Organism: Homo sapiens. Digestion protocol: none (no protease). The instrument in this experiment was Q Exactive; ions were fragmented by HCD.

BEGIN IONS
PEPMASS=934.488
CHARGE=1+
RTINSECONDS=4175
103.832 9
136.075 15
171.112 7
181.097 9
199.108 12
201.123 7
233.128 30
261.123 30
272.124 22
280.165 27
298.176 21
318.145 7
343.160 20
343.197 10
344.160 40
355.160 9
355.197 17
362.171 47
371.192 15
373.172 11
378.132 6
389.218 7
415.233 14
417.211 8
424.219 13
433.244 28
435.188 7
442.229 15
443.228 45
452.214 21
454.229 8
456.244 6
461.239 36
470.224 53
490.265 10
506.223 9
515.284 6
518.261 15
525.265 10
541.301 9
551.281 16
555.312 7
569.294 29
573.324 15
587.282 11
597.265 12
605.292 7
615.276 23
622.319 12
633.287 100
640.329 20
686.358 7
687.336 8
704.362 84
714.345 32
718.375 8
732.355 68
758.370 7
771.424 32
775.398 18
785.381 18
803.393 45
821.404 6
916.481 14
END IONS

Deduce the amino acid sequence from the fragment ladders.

The precursor at m/z 934.488 with charge 1+ has a neutral mass of 933.481 Da.

Series: b; read from: N-terminus; start: a proton (1.007):
b2 261.123: +260.116 = maybe L/I + M(+15.99), or P + Y; order not shown
b3 362.171: +101.048 = T
b4 461.239: +99.068 = V
b5 518.261: +57.022 = G
b6 633.287: +115.026 = D
b7 732.355: +99.068 = V
b8 803.393: +71.038 = A
Last b ion to whole peptide (MH+, less water): 113.08 = L/I

Sequence with mass gaps: [gap 260.116]TVGDVAL. Each L may be isoleucine.

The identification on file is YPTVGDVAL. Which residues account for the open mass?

YP accounts for the 260.116 gap (calc. 260.116).
The peptide's calculated mass is 933.481 Da.

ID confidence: 99%
Marked peaks: immonium Y 136.075; internal-VA 171.112; internal-PT-H2O 181.097; internal-PT 199.108; internal-TV 201.123; a2 233.128; b2 261.123; internal-VGD 272.124; internal-PTV-H2O 280.165; internal-PTV 298.176; internal-GDVA 343.160; internal-PTVG 355.197; b3 362.171; internal-VGDV 371.192; internal-TVGD 373.172; a4 433.244; b4-H2O 443.228; y5-H2O 456.244; b4 461.239; internal-PTVGD 470.224; a5 490.265; b5 518.261; y6-H2O 555.312; internal-PTVGDV 569.294; y6 573.324; a6 605.292; b6-H2O 615.276; b6 633.287; a7 704.362; b7-H2O 714.345; b7 732.355; y8 771.424; a8 775.398; b8-H2O 785.381; b8 803.393; precursor-H2O 916.481